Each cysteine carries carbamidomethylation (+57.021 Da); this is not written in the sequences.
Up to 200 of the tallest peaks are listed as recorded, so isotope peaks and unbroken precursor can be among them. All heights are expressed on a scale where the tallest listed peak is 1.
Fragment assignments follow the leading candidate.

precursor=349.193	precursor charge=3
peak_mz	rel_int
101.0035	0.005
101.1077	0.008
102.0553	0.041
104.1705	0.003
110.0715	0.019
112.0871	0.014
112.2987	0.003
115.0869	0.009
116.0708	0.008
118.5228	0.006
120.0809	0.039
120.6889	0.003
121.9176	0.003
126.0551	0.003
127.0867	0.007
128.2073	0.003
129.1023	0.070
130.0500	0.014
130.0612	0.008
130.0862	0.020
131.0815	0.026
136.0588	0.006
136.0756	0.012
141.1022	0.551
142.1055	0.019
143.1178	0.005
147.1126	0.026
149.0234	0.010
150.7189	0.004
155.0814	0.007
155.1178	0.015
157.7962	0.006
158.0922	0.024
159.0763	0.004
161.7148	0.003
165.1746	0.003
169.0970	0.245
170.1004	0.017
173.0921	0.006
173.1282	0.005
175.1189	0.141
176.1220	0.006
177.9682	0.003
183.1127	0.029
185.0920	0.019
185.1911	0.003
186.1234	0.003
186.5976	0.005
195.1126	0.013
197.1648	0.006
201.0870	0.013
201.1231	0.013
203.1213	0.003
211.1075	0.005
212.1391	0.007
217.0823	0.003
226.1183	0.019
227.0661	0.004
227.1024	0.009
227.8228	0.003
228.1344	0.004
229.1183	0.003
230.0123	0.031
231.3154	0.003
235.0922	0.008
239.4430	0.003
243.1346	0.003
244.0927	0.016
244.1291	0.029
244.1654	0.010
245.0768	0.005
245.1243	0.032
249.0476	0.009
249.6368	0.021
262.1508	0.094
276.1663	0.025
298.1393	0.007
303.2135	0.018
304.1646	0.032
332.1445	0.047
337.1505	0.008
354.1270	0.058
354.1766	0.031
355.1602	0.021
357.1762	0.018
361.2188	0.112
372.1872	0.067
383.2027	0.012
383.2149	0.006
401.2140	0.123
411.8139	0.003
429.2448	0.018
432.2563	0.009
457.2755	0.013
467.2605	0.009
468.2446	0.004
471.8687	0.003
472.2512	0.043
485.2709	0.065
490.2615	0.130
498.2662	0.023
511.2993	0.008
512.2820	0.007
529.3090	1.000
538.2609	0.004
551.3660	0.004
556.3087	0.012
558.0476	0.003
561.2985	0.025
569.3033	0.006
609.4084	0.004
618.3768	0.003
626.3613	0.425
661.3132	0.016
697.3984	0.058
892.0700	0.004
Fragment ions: y1+ (175.1189) | y2+ (262.1508) | y3+ (361.2188) | y4+ (490.2615) | y5+ (561.2985) | b2+ (244.1291) | b3+ (372.1872) | b3++ (186.5976) | b4+ (485.2709) | b5+ (556.3087) | y1-NH3+ (158.0922) | y2-NH3+ (245.1243) | y4-H2O+ (472.2512) | b2-H2O+ (226.1183) | b2-NH3+ (227.1024) | b3-H2O+ (354.1766) | b3-NH3+ (355.1602) | b4-H2O+ (467.2605) | b4-NH3+ (468.2446) | a1+ (101.1077) | a4+ (457.2755) | internal DQL (357.1762) | imm(E) (102.0553) | imm(R-NH3) (112.0871) | y1+ isotope (176.1220)
ID: KDQLAEVSR
Match probability: 0.99
Could also be: n/a
PTMs: none | Formula: C43H76N14O16 | Matched intensity: 22% | Backbone bonds with an ion: 7 of 8 | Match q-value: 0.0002 | Order not fixed by the main ion series: K1-D2

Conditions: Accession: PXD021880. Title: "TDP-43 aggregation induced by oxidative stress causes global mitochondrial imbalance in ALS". In terms of species, the sample is from Mus musculus. The digest was prepared with trypsin. MS/MS acquired on Q Exactive HF. Processing: isotope clusters collapsed and converted to charge 1; other peaks left as measured.